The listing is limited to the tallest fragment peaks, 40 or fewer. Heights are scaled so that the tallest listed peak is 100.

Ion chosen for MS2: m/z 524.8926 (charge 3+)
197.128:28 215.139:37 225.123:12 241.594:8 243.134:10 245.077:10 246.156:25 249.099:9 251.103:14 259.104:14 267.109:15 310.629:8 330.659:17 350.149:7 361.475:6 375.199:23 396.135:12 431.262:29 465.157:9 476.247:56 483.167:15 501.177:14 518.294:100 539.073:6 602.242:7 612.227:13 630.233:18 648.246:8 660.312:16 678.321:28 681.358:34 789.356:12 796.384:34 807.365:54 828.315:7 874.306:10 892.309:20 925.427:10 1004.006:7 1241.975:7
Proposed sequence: EHM[Oxidation]SFEDYSGNLK
How sure: 99%
Close rivals: none found
Modifications: oxidation on M3; Formula: C67H97N17O25S; Intensity explained: 49%; Cleavages seen: 7 of 12; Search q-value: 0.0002; Protein match: ARF guanine-nucleotide exchange factor 2 (GEA2, P39993); Location: 719-731; Order not fixed by the main ion series: E1-H2, M3-S4, G10-K13
Marked peaks: 245.077 [ED internal]; 249.099 [b(2)-H2O]; 251.103 [YS internal]; 259.104 [SGN internal]; 267.109 [b(2)]; 350.149 [b(3)-CH4SO]; 396.135 [b(3)-H2O]; 431.262 [y(4)]; 483.167 [b(4)-H2O]; 501.177 [b(4)]; 518.294 [y(5)]; 630.233 [b(5)-H2O]; 648.246 [b(5)]; 681.358 [y(6)]; 796.384 [y(7)]; 828.315 [b(7)-CH4SO]; 874.306 [b(7)-H2O]; 892.309 [b(7)]; 925.427 [y(8)]

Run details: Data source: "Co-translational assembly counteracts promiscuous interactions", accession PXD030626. In terms of species, the sample is from Saccharomyces cerevisiae. Recorded for this sample: material: affinity pull-down eluate. Proteins were proteolysed with trypsin. The instrument in this experiment was Orbitrap Fusion Lumos. Note that fragments of known charge are reported as if singly charged.